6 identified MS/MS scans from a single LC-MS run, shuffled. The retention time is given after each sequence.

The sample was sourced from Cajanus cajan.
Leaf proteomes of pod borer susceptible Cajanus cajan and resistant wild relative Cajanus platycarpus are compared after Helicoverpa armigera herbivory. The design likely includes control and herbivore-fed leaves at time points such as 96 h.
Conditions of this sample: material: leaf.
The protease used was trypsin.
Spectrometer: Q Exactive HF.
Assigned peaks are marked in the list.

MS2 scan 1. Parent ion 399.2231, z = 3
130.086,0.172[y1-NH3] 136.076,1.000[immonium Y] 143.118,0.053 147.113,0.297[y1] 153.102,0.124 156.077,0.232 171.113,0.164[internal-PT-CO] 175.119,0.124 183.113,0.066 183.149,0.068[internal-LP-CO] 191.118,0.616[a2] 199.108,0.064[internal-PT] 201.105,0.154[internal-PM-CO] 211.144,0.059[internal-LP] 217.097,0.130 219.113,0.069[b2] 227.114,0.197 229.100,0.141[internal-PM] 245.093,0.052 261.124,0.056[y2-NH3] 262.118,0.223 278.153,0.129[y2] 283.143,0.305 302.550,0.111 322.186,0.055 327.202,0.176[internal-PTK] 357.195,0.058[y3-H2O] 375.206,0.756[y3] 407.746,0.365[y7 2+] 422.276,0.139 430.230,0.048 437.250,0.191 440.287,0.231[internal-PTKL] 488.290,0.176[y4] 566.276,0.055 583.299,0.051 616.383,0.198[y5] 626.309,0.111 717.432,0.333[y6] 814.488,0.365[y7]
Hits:
1. AFYPTKLPMK | 0.99
RT: 60.1 min

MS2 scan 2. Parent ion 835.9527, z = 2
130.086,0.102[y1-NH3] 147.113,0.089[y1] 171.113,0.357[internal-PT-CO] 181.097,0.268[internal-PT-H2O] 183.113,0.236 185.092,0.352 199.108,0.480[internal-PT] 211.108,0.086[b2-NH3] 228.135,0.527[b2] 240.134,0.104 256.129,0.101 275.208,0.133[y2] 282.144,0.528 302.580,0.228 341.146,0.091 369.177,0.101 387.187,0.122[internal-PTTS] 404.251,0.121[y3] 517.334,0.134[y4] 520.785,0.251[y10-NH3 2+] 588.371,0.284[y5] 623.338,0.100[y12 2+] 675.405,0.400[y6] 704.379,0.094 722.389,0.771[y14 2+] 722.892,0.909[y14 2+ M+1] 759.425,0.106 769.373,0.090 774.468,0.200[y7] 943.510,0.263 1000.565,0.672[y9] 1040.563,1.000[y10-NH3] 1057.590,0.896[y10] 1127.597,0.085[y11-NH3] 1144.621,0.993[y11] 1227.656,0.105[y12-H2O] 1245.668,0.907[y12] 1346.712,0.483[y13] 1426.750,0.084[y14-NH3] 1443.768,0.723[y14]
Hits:
1. INPTTSGPEVSALEKK | 0.99
RT: 49.3 min

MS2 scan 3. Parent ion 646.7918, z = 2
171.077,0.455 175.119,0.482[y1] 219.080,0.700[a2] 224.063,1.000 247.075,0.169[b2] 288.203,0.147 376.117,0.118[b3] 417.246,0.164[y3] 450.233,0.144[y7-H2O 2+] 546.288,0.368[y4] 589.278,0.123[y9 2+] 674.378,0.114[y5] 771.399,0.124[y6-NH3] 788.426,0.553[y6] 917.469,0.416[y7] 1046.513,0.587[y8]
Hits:
1. DMEENKELER | 0.99
RT: 29.0 min

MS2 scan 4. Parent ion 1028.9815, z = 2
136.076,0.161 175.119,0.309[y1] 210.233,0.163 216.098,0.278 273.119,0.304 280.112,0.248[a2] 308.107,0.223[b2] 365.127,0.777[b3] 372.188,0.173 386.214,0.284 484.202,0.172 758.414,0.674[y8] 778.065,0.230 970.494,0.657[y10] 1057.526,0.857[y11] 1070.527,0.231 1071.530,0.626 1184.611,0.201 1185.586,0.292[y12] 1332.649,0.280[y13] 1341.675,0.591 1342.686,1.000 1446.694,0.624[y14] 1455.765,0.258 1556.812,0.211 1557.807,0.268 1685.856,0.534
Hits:
1. C[+57.0215]FGFVNFQSPDAAAAAVER | 0.99
Likely interfering peptide: SQGVETLGTIYSSSLFPNR, charge 2, m/z 1028.52; its peaks: b2 216.10, b3 273.12, b4 372.19, y3 386.21, y9 1070.53, y12 1341.68
RT: 90.7 min

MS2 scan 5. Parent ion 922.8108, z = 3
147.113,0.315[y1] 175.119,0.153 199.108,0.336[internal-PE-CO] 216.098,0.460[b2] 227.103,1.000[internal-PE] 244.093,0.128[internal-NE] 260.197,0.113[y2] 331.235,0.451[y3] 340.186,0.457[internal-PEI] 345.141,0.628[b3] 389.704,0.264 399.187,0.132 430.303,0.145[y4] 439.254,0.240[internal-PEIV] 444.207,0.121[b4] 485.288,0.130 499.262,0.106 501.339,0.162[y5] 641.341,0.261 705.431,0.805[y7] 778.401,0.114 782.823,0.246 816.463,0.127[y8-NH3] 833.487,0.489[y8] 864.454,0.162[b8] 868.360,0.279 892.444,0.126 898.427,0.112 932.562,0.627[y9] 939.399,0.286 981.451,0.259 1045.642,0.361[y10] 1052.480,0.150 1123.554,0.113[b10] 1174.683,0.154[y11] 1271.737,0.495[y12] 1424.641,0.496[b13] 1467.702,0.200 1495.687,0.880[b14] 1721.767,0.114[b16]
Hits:
1. TNEVIGLHVC[+57.0215]GEDAPEIVQGFAVAIK | 0.99
RT: 102.5 min

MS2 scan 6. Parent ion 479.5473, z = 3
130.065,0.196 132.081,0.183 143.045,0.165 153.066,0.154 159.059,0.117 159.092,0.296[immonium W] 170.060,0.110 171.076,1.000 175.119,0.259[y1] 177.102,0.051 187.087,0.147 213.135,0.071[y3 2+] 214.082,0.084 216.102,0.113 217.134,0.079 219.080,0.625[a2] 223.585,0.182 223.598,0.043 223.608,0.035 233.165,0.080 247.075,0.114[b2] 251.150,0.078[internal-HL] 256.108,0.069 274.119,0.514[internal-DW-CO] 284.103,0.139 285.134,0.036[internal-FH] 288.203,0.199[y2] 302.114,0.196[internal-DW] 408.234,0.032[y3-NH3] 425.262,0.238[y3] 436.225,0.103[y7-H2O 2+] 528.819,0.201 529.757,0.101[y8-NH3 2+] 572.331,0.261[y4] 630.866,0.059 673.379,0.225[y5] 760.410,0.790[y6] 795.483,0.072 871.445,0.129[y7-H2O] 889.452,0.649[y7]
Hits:
1. DMDWESTFHLR | 0.99
RT: 82.3 min